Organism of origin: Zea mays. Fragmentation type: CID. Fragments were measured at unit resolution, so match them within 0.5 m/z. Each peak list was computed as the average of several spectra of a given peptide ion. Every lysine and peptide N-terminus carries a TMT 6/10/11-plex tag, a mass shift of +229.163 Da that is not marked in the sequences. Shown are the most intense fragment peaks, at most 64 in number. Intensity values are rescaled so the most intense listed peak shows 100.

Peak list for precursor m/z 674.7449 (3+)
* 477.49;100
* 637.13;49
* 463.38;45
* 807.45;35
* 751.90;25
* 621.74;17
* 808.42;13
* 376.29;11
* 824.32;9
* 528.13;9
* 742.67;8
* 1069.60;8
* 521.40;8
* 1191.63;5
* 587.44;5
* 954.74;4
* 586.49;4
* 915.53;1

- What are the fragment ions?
  - y1 +K, 376.29
- y2 +S, 463.38
- y6, 807.45
- y8 +VY, 1069.60
- b1 +K, 587.44
- b5^2, 477.49
- b8^2 +VYG, 637.13
- b10^2 +TE, 751.90
- b12^2 +GS, 824.32
- y6 isotope, 808.42

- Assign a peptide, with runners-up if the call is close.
  KGPLVVYGTEGSK (99%)

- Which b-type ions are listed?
  b1, b5, b8, b10 and b12.

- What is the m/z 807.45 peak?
  m/z 807.45 is y6: the last 6 residues (GTEGSK), charge 1+.

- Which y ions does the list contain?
  y1, y2, y6 and y8.